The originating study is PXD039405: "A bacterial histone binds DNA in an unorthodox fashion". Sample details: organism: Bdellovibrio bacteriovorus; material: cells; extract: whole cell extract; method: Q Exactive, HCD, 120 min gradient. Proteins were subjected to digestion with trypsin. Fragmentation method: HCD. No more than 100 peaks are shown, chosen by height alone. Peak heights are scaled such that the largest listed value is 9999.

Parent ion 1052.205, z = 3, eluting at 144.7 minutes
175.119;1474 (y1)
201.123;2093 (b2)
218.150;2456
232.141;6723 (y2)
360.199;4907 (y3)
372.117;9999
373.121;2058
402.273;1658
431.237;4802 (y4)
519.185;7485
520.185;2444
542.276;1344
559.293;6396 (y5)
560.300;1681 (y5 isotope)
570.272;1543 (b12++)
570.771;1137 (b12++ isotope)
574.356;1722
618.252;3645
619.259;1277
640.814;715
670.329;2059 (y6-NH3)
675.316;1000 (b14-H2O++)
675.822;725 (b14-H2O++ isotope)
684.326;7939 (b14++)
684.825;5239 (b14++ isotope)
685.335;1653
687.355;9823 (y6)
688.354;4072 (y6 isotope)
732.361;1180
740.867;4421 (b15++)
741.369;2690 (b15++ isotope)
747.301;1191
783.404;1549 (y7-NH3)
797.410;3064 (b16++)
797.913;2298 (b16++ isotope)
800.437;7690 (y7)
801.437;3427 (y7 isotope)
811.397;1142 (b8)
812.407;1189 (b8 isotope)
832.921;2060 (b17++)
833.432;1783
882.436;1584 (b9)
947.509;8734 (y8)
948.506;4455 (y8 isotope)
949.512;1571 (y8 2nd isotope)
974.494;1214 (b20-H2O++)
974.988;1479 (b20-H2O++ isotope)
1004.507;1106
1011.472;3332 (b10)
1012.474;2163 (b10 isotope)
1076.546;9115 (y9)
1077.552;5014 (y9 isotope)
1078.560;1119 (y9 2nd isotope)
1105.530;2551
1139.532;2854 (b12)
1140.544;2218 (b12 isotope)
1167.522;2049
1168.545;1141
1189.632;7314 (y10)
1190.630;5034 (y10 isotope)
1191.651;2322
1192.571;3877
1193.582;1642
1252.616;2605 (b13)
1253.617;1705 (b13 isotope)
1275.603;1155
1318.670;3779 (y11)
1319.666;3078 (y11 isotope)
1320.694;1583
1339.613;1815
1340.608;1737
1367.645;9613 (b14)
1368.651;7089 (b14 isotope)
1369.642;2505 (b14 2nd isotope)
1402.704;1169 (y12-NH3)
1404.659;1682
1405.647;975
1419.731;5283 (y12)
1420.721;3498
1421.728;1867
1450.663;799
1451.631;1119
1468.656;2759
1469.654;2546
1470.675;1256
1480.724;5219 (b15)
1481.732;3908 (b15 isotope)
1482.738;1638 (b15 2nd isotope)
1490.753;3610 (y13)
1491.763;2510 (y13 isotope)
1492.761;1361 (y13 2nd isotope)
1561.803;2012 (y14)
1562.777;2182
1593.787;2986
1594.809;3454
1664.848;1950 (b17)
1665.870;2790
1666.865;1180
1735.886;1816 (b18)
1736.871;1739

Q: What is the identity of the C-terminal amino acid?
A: Arginine, written R.

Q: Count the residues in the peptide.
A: A total of 30 residues.

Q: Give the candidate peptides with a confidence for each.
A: SLSSEVAHAEGALDILAATELEFLQQAQGR
Assignment confidence: 0.99

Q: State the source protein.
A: Membrane protein necessary for nodulation/competitiveness (nfeD, Q6MKS8, Bdellovibrio bacteriovorus), residues 167 to 196.

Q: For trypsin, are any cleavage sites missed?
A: The peptide contains none.

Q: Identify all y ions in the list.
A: y1, y2, y3, y4, y5, y6, y7, y8, y9, y10, y11, y12, y13 and y14.